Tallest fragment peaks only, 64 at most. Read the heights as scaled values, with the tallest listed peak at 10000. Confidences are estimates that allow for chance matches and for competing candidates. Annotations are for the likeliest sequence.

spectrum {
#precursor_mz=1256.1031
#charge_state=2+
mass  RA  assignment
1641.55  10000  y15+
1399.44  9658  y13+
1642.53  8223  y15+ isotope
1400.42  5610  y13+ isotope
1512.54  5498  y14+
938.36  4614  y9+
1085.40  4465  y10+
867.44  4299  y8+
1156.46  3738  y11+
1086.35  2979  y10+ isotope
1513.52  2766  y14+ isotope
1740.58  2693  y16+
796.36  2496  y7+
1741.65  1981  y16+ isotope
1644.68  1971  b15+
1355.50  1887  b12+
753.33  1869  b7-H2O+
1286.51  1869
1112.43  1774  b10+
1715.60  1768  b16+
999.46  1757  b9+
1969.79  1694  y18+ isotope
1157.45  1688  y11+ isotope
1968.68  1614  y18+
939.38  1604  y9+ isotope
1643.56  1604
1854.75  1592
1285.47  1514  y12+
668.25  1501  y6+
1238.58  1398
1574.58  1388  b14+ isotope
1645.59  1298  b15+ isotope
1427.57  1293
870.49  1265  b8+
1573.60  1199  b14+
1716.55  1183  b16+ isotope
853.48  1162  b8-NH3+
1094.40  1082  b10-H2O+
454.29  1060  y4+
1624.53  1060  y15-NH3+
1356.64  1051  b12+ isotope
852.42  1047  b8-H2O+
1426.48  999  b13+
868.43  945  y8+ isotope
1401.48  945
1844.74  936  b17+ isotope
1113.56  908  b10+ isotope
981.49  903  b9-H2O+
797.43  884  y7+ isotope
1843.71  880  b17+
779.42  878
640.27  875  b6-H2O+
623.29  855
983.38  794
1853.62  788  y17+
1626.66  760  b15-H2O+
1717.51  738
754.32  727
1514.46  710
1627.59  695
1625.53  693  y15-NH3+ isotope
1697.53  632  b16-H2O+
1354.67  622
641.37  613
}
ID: SLNDIDLVEINEAFAAQTLSC[+45.9877]AK (prob. 99%)
Mods: methylthio (MMTS) blocking on C21
Chemical formula: C107H175N27O38S2
Calculated monoisotopic mass: 2510.2033 Da
Precursor mass error: -4.6 ppm
Explained intensity: 88%
Bonds covered: 14 of 22
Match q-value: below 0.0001
Protein: 3-ketoacyl-CoA thiolase, mitochondrial (BEMITA_LOCUS1918, A0A9P0A1J3)
Position in protein: 312-334
Protein's organism: Bemisia tabaci
Precursor neutral mass: 2510.192 Da
Order not fixed by the main ion series: S1-I5, T18-L19, S20-K23

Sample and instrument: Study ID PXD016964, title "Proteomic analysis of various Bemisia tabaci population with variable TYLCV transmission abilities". In terms of species, the sample is from Bemisia tabaci. Recorded for this sample: material: whole adult insects; medium: cotton seedlings. The digest was prepared with trypsin. The instrument was LTQ Orbitrap Velos. The fragment scans are low resolution (about ±0.5 m/z).